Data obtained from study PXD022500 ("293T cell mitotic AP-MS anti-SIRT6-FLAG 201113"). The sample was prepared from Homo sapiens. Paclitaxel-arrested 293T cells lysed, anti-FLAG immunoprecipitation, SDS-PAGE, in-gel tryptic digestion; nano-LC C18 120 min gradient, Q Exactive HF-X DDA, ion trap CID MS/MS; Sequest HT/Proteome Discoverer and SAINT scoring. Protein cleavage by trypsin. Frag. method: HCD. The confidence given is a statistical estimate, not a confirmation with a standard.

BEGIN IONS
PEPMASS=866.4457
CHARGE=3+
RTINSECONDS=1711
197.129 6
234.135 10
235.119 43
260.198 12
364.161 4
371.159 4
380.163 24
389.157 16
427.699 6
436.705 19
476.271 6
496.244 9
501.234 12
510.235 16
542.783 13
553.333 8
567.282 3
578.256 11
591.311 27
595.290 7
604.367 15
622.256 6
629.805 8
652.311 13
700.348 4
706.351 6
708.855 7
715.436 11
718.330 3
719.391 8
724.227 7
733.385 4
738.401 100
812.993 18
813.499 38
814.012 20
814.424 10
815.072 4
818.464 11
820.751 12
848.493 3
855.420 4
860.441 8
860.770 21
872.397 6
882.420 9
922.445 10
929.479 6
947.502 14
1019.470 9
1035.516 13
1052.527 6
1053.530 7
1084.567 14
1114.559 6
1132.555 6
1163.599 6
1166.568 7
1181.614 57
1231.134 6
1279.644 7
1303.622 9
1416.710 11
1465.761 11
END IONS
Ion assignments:
- y2 +LK, 260.198
- y4 +SE, 476.271
- y5 +K, 604.367
- y6 +D, 719.391
- y7 +V, 818.464
- y8 +E, 947.502
- y9 +H, 1084.567
- y9++, 542.783
- y10 +P, 1181.614
- y10++, 591.311
- y13 +GNL, 1465.761
- y13++, 733.385
- y21+++, 820.751
- b2 +HP, 235.119
- b6++, 380.163
- b7 +L, 872.397
- b7++, 436.705
- b8 +F, 1019.470
- b8++, 510.235
- b9 +I, 1132.555
- b10++ +G, 595.290
- b11 +N, 1303.622
- b11++, 652.311
- b12 +L, 1416.710
- b12++, 708.855
- y10-H2O, 1163.599
- b3-H2O, 389.157
- b6-H2O++, 371.159
- b7-H2O++, 427.699
- b8-H2O++, 501.234
- b12-NH3++, 700.348
- b18-H2O++, 1052.527
- precursor-H2O+++, 860.441
- precursor-NH3+++, 860.770
- int PHE, 364.161
- int PHEVD, 578.256
- int PD(+57.02)SHQ, 622.256
- int PHEVDK, 706.351
Match: HPD(+57.02)SHQLFIGNLPHEVDKSELK (uncertain); or HPDSH(+57.02)QLFIGNLPHEVDKSELK (outside chance)
Too few site-determining ions to place the modification firmly.